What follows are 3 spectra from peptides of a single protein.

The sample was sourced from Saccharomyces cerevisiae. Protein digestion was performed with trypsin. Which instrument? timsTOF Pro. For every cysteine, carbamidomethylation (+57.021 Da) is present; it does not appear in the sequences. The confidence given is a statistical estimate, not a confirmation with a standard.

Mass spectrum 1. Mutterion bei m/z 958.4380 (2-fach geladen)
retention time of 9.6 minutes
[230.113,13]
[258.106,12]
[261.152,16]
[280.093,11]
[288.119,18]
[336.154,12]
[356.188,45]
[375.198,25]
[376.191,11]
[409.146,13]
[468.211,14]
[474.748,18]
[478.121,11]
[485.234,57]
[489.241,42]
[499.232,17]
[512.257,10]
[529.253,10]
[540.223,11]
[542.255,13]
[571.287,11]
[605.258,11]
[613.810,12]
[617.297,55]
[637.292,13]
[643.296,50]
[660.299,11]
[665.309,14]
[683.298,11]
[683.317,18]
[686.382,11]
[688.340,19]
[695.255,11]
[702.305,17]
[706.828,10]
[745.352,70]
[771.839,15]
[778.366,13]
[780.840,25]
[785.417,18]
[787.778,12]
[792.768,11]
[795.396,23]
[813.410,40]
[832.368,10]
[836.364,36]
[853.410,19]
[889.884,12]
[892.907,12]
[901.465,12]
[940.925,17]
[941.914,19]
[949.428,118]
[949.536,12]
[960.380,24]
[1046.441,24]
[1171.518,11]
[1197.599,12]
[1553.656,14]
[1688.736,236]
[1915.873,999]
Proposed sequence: NLQEGTGLGDGEGAQNNNK
Conf.: almost certain
Annotation:
261.152,y_2
375.198,y_3
489.241,y_4
617.297,y_5
688.340,y_6
745.352,y_7
1046.441,y_10
637.292,y_13++
780.840,y_16++
1688.736,y_17
356.188,b_3
485.234,b_4
542.255,b_5
643.296,b_6
813.410,b_8
1171.518,b_12
771.839,y_16-H2O++
836.364,y_17-NH3++
892.907,y_18-NH3++
468.211,b_4-NH3
683.298,b_7-NH3
795.396,b_8-H2O
853.410,b_9-NH3
785.417,a_8
949.428,precursor-H2O++
1915.873,precursor
230.113,internal QE-CO
258.106,internal QE
288.119,internal EGT

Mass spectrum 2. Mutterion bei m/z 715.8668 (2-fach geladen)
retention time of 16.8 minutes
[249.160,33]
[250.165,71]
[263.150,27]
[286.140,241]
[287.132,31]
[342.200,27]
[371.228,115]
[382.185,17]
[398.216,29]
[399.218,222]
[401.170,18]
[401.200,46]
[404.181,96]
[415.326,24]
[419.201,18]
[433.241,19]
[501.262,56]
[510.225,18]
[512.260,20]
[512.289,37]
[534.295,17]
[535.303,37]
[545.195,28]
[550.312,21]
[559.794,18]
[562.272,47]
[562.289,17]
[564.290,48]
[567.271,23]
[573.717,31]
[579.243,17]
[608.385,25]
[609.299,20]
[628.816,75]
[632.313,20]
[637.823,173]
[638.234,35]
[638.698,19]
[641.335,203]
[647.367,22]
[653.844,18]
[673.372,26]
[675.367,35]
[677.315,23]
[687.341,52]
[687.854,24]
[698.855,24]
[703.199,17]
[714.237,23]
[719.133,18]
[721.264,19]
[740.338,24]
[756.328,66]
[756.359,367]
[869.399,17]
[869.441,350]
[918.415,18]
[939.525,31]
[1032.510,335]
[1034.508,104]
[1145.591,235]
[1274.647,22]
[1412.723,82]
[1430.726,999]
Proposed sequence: GVEIYIDELHSR
Conf.: almost certain
Annotation:
512.289,y_4
641.335,y_5
756.359,y_6
869.441,y_7
1145.591,y_9
1274.647,y_10
637.823,y_10++
286.140,b_3
399.218,b_4
562.289,b_5
675.367,b_6
1032.510,b_9
628.816,b_11++
382.185,y_3-NH3
564.290,y_9-H2O++
371.228,a_4
534.295,a_5
1430.726,precursor
342.200,internal VEI

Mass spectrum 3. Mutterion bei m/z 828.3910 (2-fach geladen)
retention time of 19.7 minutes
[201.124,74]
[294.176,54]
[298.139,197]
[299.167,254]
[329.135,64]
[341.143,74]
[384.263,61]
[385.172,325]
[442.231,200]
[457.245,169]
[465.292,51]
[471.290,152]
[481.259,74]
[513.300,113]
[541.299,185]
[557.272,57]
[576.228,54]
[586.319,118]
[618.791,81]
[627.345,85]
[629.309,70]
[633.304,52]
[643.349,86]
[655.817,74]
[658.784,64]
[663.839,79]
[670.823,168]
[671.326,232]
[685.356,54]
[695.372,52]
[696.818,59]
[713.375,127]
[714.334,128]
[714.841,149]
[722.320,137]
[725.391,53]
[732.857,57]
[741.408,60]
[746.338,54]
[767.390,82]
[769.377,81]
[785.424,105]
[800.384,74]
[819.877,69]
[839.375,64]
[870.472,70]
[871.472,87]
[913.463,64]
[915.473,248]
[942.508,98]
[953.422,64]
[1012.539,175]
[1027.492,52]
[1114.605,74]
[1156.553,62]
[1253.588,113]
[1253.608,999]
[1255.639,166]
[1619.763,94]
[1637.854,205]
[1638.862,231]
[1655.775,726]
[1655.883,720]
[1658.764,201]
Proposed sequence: DISSPENLDDIYFK
Conf.: almost certain
Annotation:
457.245,y_3
685.356,y_5
800.384,y_6
913.463,y_7
1156.553,y_9
1253.608,y_10
670.823,y_11++
714.334,y_12++
618.791,y_10-NH3++
298.139,b_3-H2O
385.172,b_4-H2O
839.375,b_8-NH3
953.422,b_9-H2O
201.124,a_2
819.877,precursor-NH3++
1655.775,precursor
341.143,internal PEN
671.326,y_11++ 13C
714.841,y_12++ 13C

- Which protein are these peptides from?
  Midasin (MDN1, Q12019).